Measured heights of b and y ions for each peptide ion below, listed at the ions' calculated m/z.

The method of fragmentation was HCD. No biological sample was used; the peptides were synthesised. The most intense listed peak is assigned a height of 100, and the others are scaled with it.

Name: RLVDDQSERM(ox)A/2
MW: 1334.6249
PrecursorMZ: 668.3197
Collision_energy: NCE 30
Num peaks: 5
484.288 80 b4
550.278 40 b9++
599.315 100 b5
737.325 40 y6
852.352 40 y7

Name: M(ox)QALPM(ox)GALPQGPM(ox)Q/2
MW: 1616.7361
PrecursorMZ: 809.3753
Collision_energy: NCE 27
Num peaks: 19
147.076 4 y1
276.101 15 b2
294.112 4 y2
347.138 35 b3
391.165 23 y3
448.186 32 y4
460.222 24 b4
557.275 2 b5
576.245 2 y5
673.297 100 y6
704.311 2 b6
761.332 3 b7
786.381 14 y7
832.369 16 b8
914.440 2 y9
945.453 36 b9
1158.528 21 y11
1170.565 5 b11
1227.586 5 b12

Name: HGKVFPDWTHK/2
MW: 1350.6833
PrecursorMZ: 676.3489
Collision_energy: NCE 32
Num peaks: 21
147.113 20 y1
195.088 100 b2
284.172 57 y2
323.183 36 b3
385.219 18 y3
422.251 28 b4
569.319 37 b5
571.299 32 y4
579.309 6 y9++
603.296 18 b10++
607.819 15 y10++
686.326 6 y5
781.399 20 b7
783.378 70 y6
930.447 50 y7
967.478 8 b8
1029.515 45 y8
1068.526 26 b9
1157.610 30 y9
1205.585 4 b10
1214.632 27 y10

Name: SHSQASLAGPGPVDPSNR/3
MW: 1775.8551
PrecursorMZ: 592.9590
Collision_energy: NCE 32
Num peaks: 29
175.119 3 y1
225.098 12 b2
237.127 2 y4++
299.633 2 b6++
356.175 3 b7++
376.194 2 y3
391.693 3 b8++
392.701 34 y7++
420.204 2 b9++
421.212 5 y8++
440.189 4 b4
468.730 1 b10++
469.738 43 y9++
473.247 100 y4
497.241 1 b11++
498.249 13 y10++
511.226 9 b5
588.274 26 y5
598.258 14 b6
687.342 9 y6
711.342 15 b7
782.379 15 b8
784.395 35 y7
839.401 27 b9
841.416 29 y8
938.469 14 y9
993.475 7 b11
995.490 10 y10
1066.528 3 y11

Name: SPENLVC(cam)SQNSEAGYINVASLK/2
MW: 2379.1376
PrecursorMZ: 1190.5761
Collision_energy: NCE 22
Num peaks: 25
347.229 31 y3
418.266 51 y4
428.178 8 b4
541.262 52 b5
631.377 68 y6
640.330 99 b6
744.461 37 y7
800.361 28 b7
964.546 54 y9
1015.451 14 b9
1034.012 10 y19++
1035.583 48 y10
1129.494 11 b10
1164.626 28 y11
1251.658 15 y12
1345.569 30 b12
1365.701 39 y13
1416.606 13 b13
1493.759 10 y14
1580.792 56 y15
1636.691 11 b15
1740.822 100 y16
1749.775 35 b16
1839.891 35 y17
1962.886 10 b18

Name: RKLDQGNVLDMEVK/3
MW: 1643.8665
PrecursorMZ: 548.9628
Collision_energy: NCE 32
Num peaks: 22
147.113 16 y1
246.181 20 y2
257.161 9 b4++
311.149 15 y5++
321.190 2 b5++
398.287 2 b3
406.722 14 b7++
456.257 9 b8++
506.264 15 y4
512.799 2 b9++
513.314 19 b4
570.312 11 b10++
621.291 100 y5
641.373 4 b5
698.394 10 b6
700.354 2 b12++
734.375 54 y6
749.888 3 b13++
812.437 15 b7
833.444 13 y7
947.487 6 y8
1004.508 7 y9

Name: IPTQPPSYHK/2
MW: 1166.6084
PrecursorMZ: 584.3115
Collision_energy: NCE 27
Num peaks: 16
147.113 5 y1
211.144 9 b2
284.172 6 y2
312.192 5 b3
364.690 4 y6++
440.250 20 b4
479.243 4 y8++
511.259 7 b9++
527.769 100 y9++
631.320 5 y5
728.373 74 y6
856.431 5 y7
884.451 5 b8
957.479 21 y8
1021.510 4 b9
1054.532 8 y9

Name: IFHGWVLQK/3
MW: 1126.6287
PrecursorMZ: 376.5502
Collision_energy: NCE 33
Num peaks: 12
147.113 100 y1
261.160 6 b2
275.171 33 y2
388.255 65 y3
398.219 20 b3
434.245 60 y7++
455.240 20 b4
487.324 20 y4
641.319 17 b5
673.403 7 y5
730.425 63 y6
740.388 23 b6

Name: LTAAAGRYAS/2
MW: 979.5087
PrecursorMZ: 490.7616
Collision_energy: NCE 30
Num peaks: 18
106.050 2 y1
177.087 2 y2
215.139 28 b2
286.176 4 b3
312.659 2 y6++
348.177 2 y7++
357.213 4 b4
428.250 2 b5
434.220 1 y9++
496.251 2 y4
553.273 28 y5
624.310 46 y6
641.373 2 b7
695.347 54 y7
766.384 100 y8
804.436 1 b8
867.432 29 y9
875.473 2 b9

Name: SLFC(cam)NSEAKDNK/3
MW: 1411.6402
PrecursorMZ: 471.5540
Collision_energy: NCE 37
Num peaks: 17
147.113 33 y1
201.123 64 b2
261.156 100 y2
288.161 5 y5++
348.192 1 b3
376.183 53 y3
396.198 6 y7++
453.220 8 y8++
504.278 38 y4
533.235 36 y9++
575.315 56 y5
606.769 12 y10++
663.311 4 y11++
704.357 25 y6
791.389 55 y7
905.432 62 y8
1065.463 13 y9

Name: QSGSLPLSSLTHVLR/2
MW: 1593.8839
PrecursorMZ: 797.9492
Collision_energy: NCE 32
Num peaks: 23
175.119 6 y1
216.098 6 b2
273.119 2 b3
288.203 3 y2
360.151 9 b4
387.271 3 y3
456.767 1 y8++
473.235 5 b5
513.309 2 y9++
524.330 4 y4
561.835 19 y10++
618.377 3 y11++
625.378 6 y5
690.404 1 y13++
738.462 4 y6
825.494 8 y7
912.526 19 y8
1025.610 7 y9
1122.663 100 y10
1235.747 5 y11
1322.779 2 y12
1379.801 5 y13
1466.833 2 y14

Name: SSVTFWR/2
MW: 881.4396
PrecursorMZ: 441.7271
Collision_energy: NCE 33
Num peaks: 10
175.071 16 b2
175.119 25 y1
274.140 2 b3
305.161 2 y4++
361.198 10 y2
375.187 2 b4
508.267 31 y3
609.314 100 y4
708.383 39 y5
795.415 5 y6

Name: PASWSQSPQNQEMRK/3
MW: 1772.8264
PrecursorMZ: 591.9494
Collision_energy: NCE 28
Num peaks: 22
147.113 4 y1
169.097 35 b2
256.129 18 b3
403.203 4 y6++
434.254 7 y3
442.208 5 b4
515.759 32 y8++
529.241 5 b5
559.275 18 y9++
563.297 9 y4
623.304 11 y10++
657.299 5 b6
666.820 46 y11++
691.356 9 y5
744.331 11 b7
759.860 28 y12++
803.376 100 y13++
805.398 18 y6
838.894 60 y14++
933.457 7 y7
1030.510 25 y8
1117.542 14 y9

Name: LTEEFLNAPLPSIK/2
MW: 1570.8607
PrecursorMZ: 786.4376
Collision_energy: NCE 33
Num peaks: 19
147.113 8 y1
215.139 17 b2
260.197 7 y2
344.182 6 b3
347.229 6 y3
444.282 100 y4
473.224 14 b4
557.366 4 y5
620.293 6 b5
654.419 57 y6
725.456 27 y7
733.377 2 b6
839.499 39 y8
918.457 4 b8
952.583 26 y9
1099.651 18 y10
1228.694 8 y11
1357.736 8 y12
1458.784 1 y13